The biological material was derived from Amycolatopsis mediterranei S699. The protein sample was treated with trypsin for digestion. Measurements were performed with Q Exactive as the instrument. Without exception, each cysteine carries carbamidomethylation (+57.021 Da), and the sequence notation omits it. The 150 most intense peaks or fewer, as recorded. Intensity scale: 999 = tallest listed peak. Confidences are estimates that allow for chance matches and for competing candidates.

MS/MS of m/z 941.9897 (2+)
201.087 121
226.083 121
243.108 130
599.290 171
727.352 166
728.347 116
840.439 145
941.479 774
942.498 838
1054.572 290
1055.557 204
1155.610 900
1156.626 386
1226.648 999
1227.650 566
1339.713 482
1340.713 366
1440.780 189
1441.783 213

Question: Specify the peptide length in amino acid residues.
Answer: A total of 16 residues.

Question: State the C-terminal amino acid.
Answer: R (arginine).

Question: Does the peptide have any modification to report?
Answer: None to report.

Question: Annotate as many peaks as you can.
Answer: 1226.648: y10; 1155.610: y9; 1227.650: y10 isotope; 1339.713: y11; 1340.713: y11 isotope; 1054.572: y8; 1441.783: y12 isotope; 1440.780: y12; 599.290: y4; 727.352: y5; 840.439: y6; 243.108: NQ internal; 201.087: b2; 728.347: b7

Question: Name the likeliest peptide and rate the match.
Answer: AENQTLATITLQNYFR
Match probability: 0.99
Could also be: none in contention

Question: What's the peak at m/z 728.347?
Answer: Peak m/z 728.347 -> b7: the first 7 residues (AENQTLA), charge 1+.